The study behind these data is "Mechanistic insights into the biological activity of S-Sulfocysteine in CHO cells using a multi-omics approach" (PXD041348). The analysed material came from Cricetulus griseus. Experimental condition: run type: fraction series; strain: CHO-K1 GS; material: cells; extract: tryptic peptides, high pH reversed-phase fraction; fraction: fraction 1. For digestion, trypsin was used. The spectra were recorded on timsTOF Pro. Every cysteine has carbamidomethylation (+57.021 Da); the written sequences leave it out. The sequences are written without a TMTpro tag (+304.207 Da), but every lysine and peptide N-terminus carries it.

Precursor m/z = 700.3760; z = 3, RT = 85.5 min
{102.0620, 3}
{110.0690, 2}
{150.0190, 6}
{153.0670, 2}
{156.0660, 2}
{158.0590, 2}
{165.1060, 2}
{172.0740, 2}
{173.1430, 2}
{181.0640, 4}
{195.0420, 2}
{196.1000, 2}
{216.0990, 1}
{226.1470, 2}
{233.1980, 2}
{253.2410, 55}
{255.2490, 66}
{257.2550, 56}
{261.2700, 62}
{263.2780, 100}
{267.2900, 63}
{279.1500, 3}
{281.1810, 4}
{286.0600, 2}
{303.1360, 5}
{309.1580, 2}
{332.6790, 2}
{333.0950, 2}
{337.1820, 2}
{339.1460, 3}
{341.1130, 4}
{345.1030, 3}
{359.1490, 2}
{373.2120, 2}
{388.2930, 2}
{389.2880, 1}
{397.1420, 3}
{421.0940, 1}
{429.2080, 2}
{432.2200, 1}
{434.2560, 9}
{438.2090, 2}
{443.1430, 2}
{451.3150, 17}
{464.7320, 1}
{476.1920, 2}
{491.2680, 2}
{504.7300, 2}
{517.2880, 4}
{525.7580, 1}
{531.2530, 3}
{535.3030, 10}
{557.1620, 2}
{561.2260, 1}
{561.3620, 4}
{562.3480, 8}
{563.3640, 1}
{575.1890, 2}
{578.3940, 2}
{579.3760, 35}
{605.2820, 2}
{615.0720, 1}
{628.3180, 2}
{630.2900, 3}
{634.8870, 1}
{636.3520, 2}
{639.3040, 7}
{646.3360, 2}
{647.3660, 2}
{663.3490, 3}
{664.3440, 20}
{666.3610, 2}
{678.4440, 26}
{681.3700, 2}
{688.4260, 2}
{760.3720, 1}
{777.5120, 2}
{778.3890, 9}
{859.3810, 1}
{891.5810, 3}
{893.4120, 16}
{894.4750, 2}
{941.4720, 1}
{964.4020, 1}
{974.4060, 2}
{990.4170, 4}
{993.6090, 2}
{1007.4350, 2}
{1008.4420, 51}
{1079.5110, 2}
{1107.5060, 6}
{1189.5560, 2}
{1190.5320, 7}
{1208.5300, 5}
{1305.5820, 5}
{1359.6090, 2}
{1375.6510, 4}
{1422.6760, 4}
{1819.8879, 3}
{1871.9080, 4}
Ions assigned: {"451.32": "y1", "579.38": "y2", "678.44": "y3", "777.51": "y4", "434.26": "b1", "535.30": "b2", "664.34": "b3", "778.39": "b4", "893.41": "b5", "1008.44": "b6", "1107.51": "b7", "561.36": "y2-H2O", "562.35": "y2-NH3", "517.29": "b2-H2O", "646.34": "b3-H2O", "760.37": "b4-H2O", "1305.58": "b9-NH3", "636.35": "a3", "1079.51": "a7", "345.10": "internal-NDD"}
Possible peptides: {"ETENDDVTNVVQK": "very strong"}
Mods: only the fixed ones | Precursor mass error: +1.1 ppm | Explained intensity: 29% | Bonds covered: 11 of 12 | Protein: Importin-8 isoform X7 (Ipo8, A0A9J7GLU1) | Organism: Cricetulus griseus | Observed mass: 2098.106 Da | Residues the ladder does not order: T8-N9